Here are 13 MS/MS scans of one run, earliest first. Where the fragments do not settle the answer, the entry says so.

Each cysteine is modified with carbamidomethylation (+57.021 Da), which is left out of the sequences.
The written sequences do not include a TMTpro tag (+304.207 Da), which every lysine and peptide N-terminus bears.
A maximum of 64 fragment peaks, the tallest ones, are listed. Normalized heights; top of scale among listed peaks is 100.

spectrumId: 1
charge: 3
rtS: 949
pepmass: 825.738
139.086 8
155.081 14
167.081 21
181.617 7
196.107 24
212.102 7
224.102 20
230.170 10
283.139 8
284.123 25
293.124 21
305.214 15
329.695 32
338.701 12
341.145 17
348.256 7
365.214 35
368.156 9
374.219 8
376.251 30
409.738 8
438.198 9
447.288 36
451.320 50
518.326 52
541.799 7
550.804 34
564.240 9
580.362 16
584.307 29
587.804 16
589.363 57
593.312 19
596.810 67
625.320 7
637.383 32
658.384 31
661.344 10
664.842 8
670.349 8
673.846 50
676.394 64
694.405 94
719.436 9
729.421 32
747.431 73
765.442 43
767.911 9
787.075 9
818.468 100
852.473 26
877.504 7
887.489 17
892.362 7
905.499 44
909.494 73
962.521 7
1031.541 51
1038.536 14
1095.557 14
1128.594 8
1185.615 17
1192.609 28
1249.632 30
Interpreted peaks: y1 +K 451.320 | y2 +E 580.362 | y3 +G 637.383 | y4 +G 694.405 | y5 +A 765.442 | y6 +S 852.473 | y7 +G 909.494 | y8 +E 1038.536 | y9 +G 1095.557 | y10 +P 1192.609 | y10²⁺ 596.810 | y11 +G 1249.632 | y11²⁺ 625.320 | y12²⁺ +P 673.846 | b1 +A 376.251 | b2 +A 447.288 | b3 +A 518.326 | b4 +A 589.363 | b5 +S 676.394 | b6 +A 747.431 | b7 +A 818.468 | b8 +S 905.499 | b9 +G 962.521 | y4-H2O²⁺ 338.701 | y5-H2O²⁺ 374.219 | y10-H2O²⁺ 587.804 | y12-H2O²⁺ 664.842 | b5-H2O 658.384 | b6-H2O 729.421 | b8-H2O 887.489 | b10-H3PO4 1031.541 | b11-H3PO4 1128.594 | b12-H3PO4 1185.615 | a1 348.256 | a6 719.436 | a8 877.504 | int. PG 155.081 | int. GPG 212.102 | int. PGE 284.123 | int. GPGE 341.145 | int. PGPGE 438.198 | whole tag 305.214
Sequence: AAAASAASGS(ph)PGPGEGSAGGEK, probability 99%

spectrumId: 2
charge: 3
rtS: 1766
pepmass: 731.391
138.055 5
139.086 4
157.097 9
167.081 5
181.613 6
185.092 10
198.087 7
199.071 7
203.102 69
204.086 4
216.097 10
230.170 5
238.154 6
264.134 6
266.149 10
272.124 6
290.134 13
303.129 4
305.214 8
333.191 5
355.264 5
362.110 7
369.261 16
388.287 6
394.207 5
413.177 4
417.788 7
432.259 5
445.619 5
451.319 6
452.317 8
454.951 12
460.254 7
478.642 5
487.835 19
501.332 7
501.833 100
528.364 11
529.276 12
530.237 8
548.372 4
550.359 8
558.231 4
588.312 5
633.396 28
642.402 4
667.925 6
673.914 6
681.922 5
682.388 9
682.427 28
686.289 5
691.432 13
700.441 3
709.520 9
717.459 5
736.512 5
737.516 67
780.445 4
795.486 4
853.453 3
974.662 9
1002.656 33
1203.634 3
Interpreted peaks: y2 +PS 203.102 | y3 +S 290.134 | b1 +K 737.516 | b1²⁺ 369.261 | b2²⁺ +P 417.788 | b4 +PA 1002.656 | b4²⁺ 501.833 | b5²⁺ +P 550.359 | b7²⁺ +PS(ph) 682.388 | b9²⁺ +PV 780.445 | y2-H2O 185.092 | y3-H2O 272.124 | b7-H3PO4²⁺ 633.396 | b8-H3PO4²⁺ 681.922 | b10-H3PO4²⁺ 795.486 | a1 709.520 | a4 974.662 | int. QS-H2O 198.087 | int. QS 216.097 | int. PPA 266.149 | int. SQS 303.129 | int. PPS(ph) 362.110 | int. PPAPP 460.254 | int. PPS(ph)PV 558.231 | int. PPS(ph)PVQ 686.289 | whole tag 305.214
Sequence: KPPAPPS(ph)PVQSQSPS, probability 99%

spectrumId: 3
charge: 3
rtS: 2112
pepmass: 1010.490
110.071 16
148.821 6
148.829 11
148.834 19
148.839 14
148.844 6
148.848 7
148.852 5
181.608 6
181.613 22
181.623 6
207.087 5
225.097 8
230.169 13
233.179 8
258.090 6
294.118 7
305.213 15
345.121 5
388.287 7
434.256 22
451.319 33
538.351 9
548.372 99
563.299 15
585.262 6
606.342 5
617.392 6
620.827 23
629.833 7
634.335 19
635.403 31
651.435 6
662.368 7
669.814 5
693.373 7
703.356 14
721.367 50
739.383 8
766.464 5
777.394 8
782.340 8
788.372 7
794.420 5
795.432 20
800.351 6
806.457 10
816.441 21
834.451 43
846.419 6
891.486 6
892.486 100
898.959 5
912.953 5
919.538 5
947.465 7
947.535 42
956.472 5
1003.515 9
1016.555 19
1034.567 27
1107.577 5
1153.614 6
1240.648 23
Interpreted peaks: y1 +K 451.319 | y2 +P 548.372 | y3 +S 635.403 | y4 +C 795.432 | y5 +P 892.486 | y7 +SQ 1107.577 | y13²⁺ 846.419 | b1 +E 434.256 | b2 +E 563.299 | b3 +A 634.335 | b4 +S 721.367 | b5 +L 834.451 | b6 +L 947.535 | b7 +S 1034.567 | b9²⁺ +HS(ph) 669.814 | y3-H2O 617.392 | y6-NH3 1003.515 | b4-H2O 703.356 | b5-H2O 816.441 | b7-H2O 1016.555 | b8-H2O 1153.614 | b9-H3PO4 1240.648 | b9-H3PO4²⁺ 620.827 | b12-H2O²⁺ 788.372 | b15-H3PO4²⁺ 912.953 | b16-H3PO4²⁺ 956.472 | a3 606.342 | a4 693.373 | a5 806.457 | a6 919.538 | int. SH-H2O 207.087 | int. SH 225.097 | int. PC 258.090 | int. PCS 345.121 | int. PGTSNQ 585.262 | immonium H 110.071 | whole tag 305.213
Sequence: EEASLLSHS(ph)PGTSNQSQPCSPK, probability 98%

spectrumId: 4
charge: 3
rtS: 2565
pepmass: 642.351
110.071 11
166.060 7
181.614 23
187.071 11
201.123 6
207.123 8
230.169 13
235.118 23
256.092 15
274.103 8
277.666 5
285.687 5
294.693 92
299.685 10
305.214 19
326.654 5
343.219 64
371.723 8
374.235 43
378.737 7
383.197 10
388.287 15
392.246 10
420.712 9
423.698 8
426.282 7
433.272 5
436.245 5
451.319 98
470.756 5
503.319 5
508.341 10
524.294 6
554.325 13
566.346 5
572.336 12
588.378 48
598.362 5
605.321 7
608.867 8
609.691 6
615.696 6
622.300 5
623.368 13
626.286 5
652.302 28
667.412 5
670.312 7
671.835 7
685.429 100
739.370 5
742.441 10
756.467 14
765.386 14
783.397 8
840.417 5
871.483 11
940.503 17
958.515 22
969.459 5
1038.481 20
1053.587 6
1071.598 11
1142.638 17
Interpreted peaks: y1 +K 451.319 | y2 +H 588.378 | y2²⁺ 294.693 | y3 +P 685.429 | y3²⁺ 343.219 | y4 +A 756.467 | y4²⁺ 378.737 | y8 1142.638 | b3 +S(ph)PT 670.312 | b4 +L 783.397 | b5 +G 840.417 | b6 +E 969.459 | b3-H3PO4 572.336 | b3-H2O 652.302 | b4-H2O 765.386 | b5-H3PO4 742.441 | b6-H3PO4 871.483 | b7-H3PO4 958.515 | b7-H2O 1038.481 | b8-H3PO4 1071.598 | precursor-H3PO4³⁺ 609.691 | int. GE 187.071 | int. SL 201.123 | int. PH-CO 207.123 | int. PH 235.118 | int. GES-H2O 256.092 | int. GES 274.103 | immonium H 110.071 | whole tag 305.214
Sequence: S(ph)PTLGESLAPHK, probability 99%

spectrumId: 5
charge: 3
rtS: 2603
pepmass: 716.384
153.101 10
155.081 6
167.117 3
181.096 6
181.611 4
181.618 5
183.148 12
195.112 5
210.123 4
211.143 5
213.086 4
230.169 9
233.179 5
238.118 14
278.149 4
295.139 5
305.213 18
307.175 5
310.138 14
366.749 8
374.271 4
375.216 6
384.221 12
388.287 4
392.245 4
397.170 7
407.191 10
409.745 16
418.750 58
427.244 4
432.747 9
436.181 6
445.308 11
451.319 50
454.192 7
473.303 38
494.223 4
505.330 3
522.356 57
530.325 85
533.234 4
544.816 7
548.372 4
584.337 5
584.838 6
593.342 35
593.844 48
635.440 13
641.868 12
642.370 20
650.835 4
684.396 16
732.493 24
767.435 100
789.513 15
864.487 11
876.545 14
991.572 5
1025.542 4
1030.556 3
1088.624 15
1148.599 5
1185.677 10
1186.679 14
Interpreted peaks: y1 +K 451.319 | y2 +A 522.356 | y3 +L 635.440 | y4 +P 732.493 | y4²⁺ 366.749 | y5 +G 789.513 | y6 +S 876.545 | y7 +D 991.572 | y8 +P 1088.624 | y8²⁺ 544.816 | y9 +P 1185.677 | y9²⁺ 593.342 | y10²⁺ +P 641.868 | b2 +PA 473.303 | b3 +G 530.325 | b5 +PG 684.396 | y2-NH3 505.330 | y9-H2O²⁺ 584.337 | b6-H3PO4 767.435 | b7-H3PO4 864.487 | a1 374.271 | a2 445.308 | int. GP 155.081 | int. PP-CO 167.117 | int. PL-CO 183.148 | int. PP 195.112 | int. PL 211.143 | int. PD 213.086 | int. PPD 310.138 | int. PPDS 397.170 | int. PPPD 407.191 | int. PPDSG 454.192 | int. PPPDS 494.223 | whole tag 305.213 | y9-H2O²⁺ isotope 584.838 | y9²⁺ isotope 593.844 | y9 isotope 1186.679
Sequence: PAGPGT(ph)PPPDSGPLAK, probability 99%

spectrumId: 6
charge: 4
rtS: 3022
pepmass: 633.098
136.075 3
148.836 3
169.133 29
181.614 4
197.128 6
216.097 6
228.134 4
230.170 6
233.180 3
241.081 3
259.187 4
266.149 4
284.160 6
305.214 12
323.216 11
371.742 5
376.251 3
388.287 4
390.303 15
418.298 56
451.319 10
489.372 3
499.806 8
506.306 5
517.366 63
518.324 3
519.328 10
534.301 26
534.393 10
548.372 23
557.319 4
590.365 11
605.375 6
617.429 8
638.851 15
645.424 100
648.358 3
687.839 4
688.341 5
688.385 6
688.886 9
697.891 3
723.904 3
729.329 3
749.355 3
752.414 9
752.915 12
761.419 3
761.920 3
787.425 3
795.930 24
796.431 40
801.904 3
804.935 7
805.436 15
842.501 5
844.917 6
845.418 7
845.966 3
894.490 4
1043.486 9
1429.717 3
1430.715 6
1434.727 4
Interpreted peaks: y1 +K 451.319 | y2 +P 548.372 | y9²⁺ 687.839 | y13²⁺ 844.917 | b1 +I 418.298 | b2 +V 517.366 | b3 +Q 645.424 | y6-H3PO4 842.501 | y7-H3PO4²⁺ 499.806 | y8-H3PO4²⁺ 557.319 | y9-H3PO4²⁺ 638.851 | y10-H3PO4²⁺ 688.385 | y11-H3PO4²⁺ 723.904 | y12-H3PO4²⁺ 752.414 | y13-H3PO4²⁺ 795.930 | a1 390.303 | a2 489.372 | a3 617.429 | int. PV-CO 169.133 | int. PV 197.128 | int. SGA 216.097 | int. VQ 228.134 | int. PVS-H2O 266.149 | int. PVS 284.160 | immonium Y 136.075 | whole tag 305.214 | y9²⁺ isotope 688.341 | y10-H3PO4²⁺ isotope 688.886 | y12-H3PO4²⁺ isotope 752.915 | y13-H3PO4²⁺ isotope 796.431 | y13²⁺ isotope 845.418
Sequence: IVQPVSGAVYDRPGAS(ph)PK, probability 99%

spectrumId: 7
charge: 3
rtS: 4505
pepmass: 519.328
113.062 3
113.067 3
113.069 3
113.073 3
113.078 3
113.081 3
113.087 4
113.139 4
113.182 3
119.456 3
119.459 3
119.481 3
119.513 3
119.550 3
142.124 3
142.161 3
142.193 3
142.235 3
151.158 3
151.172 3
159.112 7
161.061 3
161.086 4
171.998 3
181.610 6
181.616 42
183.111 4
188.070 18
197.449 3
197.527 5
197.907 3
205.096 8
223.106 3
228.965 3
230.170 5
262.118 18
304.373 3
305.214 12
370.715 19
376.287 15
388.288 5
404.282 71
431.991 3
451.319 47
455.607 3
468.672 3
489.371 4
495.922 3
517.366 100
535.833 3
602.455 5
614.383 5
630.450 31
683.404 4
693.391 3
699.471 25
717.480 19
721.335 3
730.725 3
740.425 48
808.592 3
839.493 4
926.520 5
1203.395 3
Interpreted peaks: y1 +K 451.319 | y2 +Y 614.383 | y3 +S(-h2o) 683.404 | y4 +G 740.425 | y4²⁺ 370.715 | y5 +V 839.493 | y6 +S 926.520 | b1 +V 404.282 | b2 +L 517.366 | b3 +I 630.450 | b4 +S 717.480 | b4-H2O 699.471 | a1 376.287 | a2 489.371 | a3 602.455 | whole tag 305.214
Sequence: VLISVGS(-h2o)YK, probability 90%

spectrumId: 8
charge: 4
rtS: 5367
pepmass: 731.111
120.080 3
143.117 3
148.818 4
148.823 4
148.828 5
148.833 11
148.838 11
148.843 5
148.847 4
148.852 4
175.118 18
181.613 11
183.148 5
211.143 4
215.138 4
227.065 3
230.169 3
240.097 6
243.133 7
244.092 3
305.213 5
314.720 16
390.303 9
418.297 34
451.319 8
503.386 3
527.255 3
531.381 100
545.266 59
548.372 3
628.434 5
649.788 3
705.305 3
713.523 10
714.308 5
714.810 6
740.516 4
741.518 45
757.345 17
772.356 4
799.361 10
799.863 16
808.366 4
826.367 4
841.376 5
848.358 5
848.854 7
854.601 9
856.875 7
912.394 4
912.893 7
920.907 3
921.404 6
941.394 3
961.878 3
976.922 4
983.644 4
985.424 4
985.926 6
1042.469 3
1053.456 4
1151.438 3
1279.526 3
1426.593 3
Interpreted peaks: y1 +R 175.118 | y5 545.266 | y7 +PD 757.345 | y15²⁺ 848.358 | b1 +L 418.297 | b2 +L 531.381 | b3 +P 628.434 | b4 +I 741.518 | b5 +L 854.601 | b6 +E 983.644 | y5-H2O 527.255 | y8-H3PO4 826.367 | y9-H3PO4 941.394 | y12-H3PO4²⁺ 649.788 | y13-H3PO4²⁺ 714.308 | y15-H3PO4²⁺ 799.361 | y16-H3PO4²⁺ 856.875 | y17-H3PO4²⁺ 920.907 | y18-H3PO4²⁺ 985.424 | a1 390.303 | a2 503.386 | a4 713.523 | int. LP-CO 183.148 | int. LP 211.143 | int. LE-CO 215.138 | int. LE 243.133 | int. QD 244.092 | whole tag 305.213 | y13-H3PO4²⁺ isotope 714.810 | y15-H3PO4²⁺ isotope 799.863 | y15²⁺ isotope 848.854 | y17-H3PO4²⁺ isotope 921.404 | y18-H3PO4²⁺ isotope 985.926
Sequence: LLPILEQDGIENSRDS(ph)PDGPTDR, probability 95%

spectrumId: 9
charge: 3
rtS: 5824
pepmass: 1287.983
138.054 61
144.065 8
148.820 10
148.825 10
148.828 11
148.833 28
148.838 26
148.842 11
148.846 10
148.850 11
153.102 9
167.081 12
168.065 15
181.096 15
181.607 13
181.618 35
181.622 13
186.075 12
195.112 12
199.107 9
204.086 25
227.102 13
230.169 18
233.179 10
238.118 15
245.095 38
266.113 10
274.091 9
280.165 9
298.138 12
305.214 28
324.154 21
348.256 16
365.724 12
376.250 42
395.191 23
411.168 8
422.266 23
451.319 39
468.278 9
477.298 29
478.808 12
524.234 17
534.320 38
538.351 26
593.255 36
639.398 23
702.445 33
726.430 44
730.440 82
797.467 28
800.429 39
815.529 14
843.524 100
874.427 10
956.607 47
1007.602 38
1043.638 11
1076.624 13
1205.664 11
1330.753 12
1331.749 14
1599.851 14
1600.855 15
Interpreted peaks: y1 +K 451.319 | y2 +S 538.351 | y3 +T 639.398 | y4 +S 726.430 | y5 +A 797.467 | y7 +PL 1007.602 | b1 +A 376.250 | b2 +T 477.298 | b3 +G 534.320 | b5 +PV 730.440 | b6 +L 843.524 | b7 +I 956.607 | b8 +S 1043.638 | b11 +TAD 1330.753 | y8-H3PO4 1076.624 | y9-H3PO4 1205.664 | y13-H3PO4 1599.851 | y13-H3PO4²⁺ 800.429 | a1 348.256 | a5 702.445 | a6 815.529 | int. PP 195.112 | int. PE-CO 199.107 | int. PE 227.102 | int. PM(ox) 245.095 | int. PEA 298.138 | int. PPE 324.154 | int. APPE 395.191 | int. PPEAE 524.234 | whole tag 305.214 | b11 isotope 1331.749 | y13-H3PO4 isotope 1600.855
Sequence: ATGPVLISTADFEGPM(ox)PSAPPEAES(ph)PLASTSK with an M+2 precursor, probability 99%

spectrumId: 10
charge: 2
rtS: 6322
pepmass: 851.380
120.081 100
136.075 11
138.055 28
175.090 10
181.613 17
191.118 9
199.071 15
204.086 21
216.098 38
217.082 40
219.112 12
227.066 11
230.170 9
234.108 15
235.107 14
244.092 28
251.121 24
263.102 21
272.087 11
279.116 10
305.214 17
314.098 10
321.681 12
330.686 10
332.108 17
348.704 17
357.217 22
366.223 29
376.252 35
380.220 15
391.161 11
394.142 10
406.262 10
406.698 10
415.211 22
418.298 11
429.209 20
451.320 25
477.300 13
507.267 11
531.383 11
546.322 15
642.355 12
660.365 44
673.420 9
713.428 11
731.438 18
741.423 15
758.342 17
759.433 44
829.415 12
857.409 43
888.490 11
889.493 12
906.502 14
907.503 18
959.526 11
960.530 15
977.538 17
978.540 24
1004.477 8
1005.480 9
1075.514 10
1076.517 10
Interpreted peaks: y2 +QS 234.108 | b1 +A 376.252 | b2 +T 477.300 | b4 +S(ph)N 758.342 | b5 +V 857.409 | b6 +F 1004.477 | b7 +A 1075.514 | y2-H2O 216.098 | y2-NH3 217.082 | y3-NH3 332.108 | b3-H3PO4 546.322 | b4-H3PO4 660.365 | b5-H3PO4 759.433 | b6-H3PO4 906.502 | b7-H3PO4 977.538 | a5 829.415 | int. FDQ 391.161 | int. MFD 394.142 | immonium F 120.081 | whole tag 305.214 | b6 isotope 1005.480 | b7 isotope 1076.517
Sequence: ATS(ph)NVFAMFDQS, probability 98%

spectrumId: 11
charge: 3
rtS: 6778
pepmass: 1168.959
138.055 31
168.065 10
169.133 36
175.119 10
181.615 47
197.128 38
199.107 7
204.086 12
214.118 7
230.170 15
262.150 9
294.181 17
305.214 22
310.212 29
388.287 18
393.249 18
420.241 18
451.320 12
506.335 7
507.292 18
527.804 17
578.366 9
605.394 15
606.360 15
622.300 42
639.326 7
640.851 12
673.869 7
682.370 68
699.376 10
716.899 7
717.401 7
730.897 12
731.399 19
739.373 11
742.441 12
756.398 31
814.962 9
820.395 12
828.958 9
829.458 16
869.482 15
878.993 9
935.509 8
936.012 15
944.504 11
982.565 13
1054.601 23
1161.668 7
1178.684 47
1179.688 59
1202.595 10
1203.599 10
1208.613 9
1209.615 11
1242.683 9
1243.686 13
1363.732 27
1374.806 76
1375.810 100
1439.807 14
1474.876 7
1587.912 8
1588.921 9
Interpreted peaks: y1 +R 175.119 | y2 +S 262.150 | y8 820.395 | y12 1242.683 | b1 +D 420.241 | b3 +SD 622.300 | b4 +K 1054.601 | b4²⁺ 527.804 | b6²⁺ +PE 640.851 | y7-CH4SO 699.376 | y8-CH4SO 756.398 | y9-CH4SO 869.482 | y10-CH4SO 982.565 | y12-CH4SO 1178.684 | y14-CH4SO 1374.806 | y16-CH4SO 1587.912 | b7-H3PO4 1363.732 | b7-H3PO4²⁺ 682.370 | b8-H3PO4²⁺ 730.897 | b10-H3PO4²⁺ 828.958 | b12-H3PO4²⁺ 935.509 | int. PPV 294.181 | int. PVL 310.212 | int. PPVV 393.249 | int. PVPVL 506.335 | int. PPVVN 507.292 | int. PPVVNV 606.360 | whole tag 305.214 | b8-H3PO4²⁺ isotope 731.399 | b10-H3PO4²⁺ isotope 829.458 | b12-H3PO4²⁺ isotope 936.012 | y12-CH4SO isotope 1179.688 | y14-CH4SO isotope 1375.810 | y16-CH4SO isotope 1588.921
Sequence: DSDKPET(ph)PPVVNVPVPVLIGPISGM(ox)SR, probability 90%

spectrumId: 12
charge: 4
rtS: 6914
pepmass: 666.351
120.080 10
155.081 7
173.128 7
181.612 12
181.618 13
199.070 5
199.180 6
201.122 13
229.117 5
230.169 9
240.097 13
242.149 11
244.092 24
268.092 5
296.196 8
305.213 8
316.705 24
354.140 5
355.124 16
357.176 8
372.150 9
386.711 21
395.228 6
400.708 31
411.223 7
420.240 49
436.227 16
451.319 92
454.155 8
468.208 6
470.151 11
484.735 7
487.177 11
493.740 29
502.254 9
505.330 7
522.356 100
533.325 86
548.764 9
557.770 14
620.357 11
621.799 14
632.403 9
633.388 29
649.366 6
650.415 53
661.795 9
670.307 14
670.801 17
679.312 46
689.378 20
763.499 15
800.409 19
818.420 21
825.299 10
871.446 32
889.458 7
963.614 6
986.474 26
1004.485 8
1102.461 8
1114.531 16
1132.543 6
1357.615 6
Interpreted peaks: y1 +K 451.319 | y2 +A 522.356 | y3 +Q 650.415 | y4 +L 763.499 | y6 +SL 963.614 | b1 +D 420.240 | b2 +I 533.325 | b3 +S 620.357 | b7 1102.461 | y3-H2O 632.403 | y3-NH3 633.388 | b4-H3PO4 689.378 | b5-H3PO4 818.420 | b6-H3PO4 889.458 | b7-H3PO4 1004.485 | b8-H3PO4 1132.543 | a2 505.330 | int. IS-CO 173.128 | int. IS 201.122 | int. DL 229.117 | int. LQ 242.149 | int. DQ 244.092 | int. QDL 357.176 | int. DQQ 372.150 | int. DQQD 487.177 | whole tag 305.213
Sequence: DISS(ph)EADQQDLLSLLQAK, probability 95%

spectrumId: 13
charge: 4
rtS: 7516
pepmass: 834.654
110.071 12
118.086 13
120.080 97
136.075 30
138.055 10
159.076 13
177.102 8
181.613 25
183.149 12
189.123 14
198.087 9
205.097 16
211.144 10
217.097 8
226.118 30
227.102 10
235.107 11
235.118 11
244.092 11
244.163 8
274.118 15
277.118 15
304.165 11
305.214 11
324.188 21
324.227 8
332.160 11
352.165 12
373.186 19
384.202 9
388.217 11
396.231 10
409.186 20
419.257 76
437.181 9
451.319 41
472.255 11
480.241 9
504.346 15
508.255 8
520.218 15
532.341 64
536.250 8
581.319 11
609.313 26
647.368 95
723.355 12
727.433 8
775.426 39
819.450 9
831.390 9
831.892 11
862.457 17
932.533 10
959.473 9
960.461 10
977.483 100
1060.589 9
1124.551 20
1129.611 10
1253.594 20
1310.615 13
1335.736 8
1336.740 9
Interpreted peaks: y1 +V 118.086 | y2 +A 189.123 | y7 727.433 | y12 1335.736 | b1 +N 419.257 | b2 +I 532.341 | b3 +D 647.368 | b4 +Q 775.426 | b5 +S 862.457 | b6 +D 977.483 | b7 +F 1124.551 | b8 +E 1253.594 | b9 +G 1310.615 | b6-H2O 959.473 | b6-NH3 960.461 | a2 504.346 | int. SA 159.076 | int. GF-CO 177.102 | int. PI-CO 183.149 | int. GF 205.097 | int. PI 211.144 | int. PQ 226.118 | int. HP 235.118 | int. DQ 244.092 | int. FE 277.118 | int. PIL 324.227 | int. PQF 373.186 | int. FVH 384.202 | int. PQFV 472.255 | int. PQFVH 609.313 | immonium H 110.071 | immonium F 120.080 | immonium Y 136.075 | whole tag 305.214 | y12 isotope 1336.740
Sequence: NIDQSDFEGFS(ph)YVNPQFVHPILQSAV, probability 75%; or NIDQSDFEGFSY(ph)VNPQFVHPILQSAV, probability 20%
The site of the modification is ambiguous.

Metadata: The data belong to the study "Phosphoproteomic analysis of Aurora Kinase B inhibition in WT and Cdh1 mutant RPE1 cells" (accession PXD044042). The sample was sourced from Homo sapiens. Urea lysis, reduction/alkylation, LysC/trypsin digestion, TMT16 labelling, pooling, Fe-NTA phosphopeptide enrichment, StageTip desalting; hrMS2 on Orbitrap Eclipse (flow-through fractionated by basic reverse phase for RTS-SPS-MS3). Sample details: strain: RPE1; material: cells; tmt mix: wild type and Cdh1 mutant, barasertib and untreated. Protease: trypsin. Recorded with HCD fragmentation (instrument: Orbitrap Eclipse).